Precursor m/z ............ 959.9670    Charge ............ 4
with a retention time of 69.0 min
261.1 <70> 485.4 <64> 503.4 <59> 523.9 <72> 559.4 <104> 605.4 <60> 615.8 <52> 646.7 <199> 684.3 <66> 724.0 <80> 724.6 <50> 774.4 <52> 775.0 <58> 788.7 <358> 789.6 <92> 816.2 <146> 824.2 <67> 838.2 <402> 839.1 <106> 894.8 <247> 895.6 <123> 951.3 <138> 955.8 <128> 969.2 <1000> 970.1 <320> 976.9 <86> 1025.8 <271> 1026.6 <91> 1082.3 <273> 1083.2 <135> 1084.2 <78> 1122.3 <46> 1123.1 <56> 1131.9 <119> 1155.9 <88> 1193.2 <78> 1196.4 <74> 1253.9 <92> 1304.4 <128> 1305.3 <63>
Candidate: MEIVDHALHALTDEVIIPHSGWEREPNEDCKPR (confidence 90%)
Chemical formula: C166H258N48O53S2 | Monoisotopic mass: 3835.8410 Da | Bond coverage: 12 of 32 | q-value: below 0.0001 | Measured neutral mass: 3835.839 Da | Order not shown by the fragments: M1-E2, I3-L8, P18-D29, C30-R33
Peak identities:
261.1 <70>[b2] 485.4 <64>[y4-H2O] 503.4 <59>[y4] 523.9 <72>[b9(2+)] 559.4 <104>[b10(2+)] 605.4 <60>[?] 615.8 <52>[b11(2+)] 646.7 <199>[y16(3+)] 684.3 <66>[y17(3+)] 724.0 <80>[b13(2+)] 724.6 <50>[?] 774.4 <52>[?] 775.0 <58>[?] 788.7 <358>[b14(2+)] 789.6 <92>[?] 816.2 <146>[?] 824.2 <67>[?] 838.2 <402>[b15(2+)] 839.1 <106>[?] 894.8 <247>[b16(2+)] 895.6 <123>[?] 951.3 <138>[b17(2+)] 955.8 <128>[precursor-H2O(4+)] 969.2 <1000>[y16(2+)] 970.1 <320>[?] 976.9 <86>[y25(3+)] 1025.8 <271>[y17(2+)] 1026.6 <91>[?] 1082.3 <273>[y18(2+)] 1083.2 <135>[?] 1084.2 <78>[?] 1122.3 <46>[?] 1123.1 <56>[?] 1131.9 <119>[y19(2+)] 1155.9 <88>[?] 1193.2 <78>[y31(3+)] 1196.4 <74>[y20(2+)] 1253.9 <92>[y21(2+)] 1304.4 <128>[y22(2+)] 1305.3 <63>[?]

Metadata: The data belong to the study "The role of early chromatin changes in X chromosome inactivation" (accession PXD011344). Taxon: Mus musculus. The enzyme used for digestion was trypsin. The instrument in this experiment was Orbitrap Fusion; ions were fragmented by HCD. Low-resolution MS/MS; allow 0.5 m/z on fragment masses.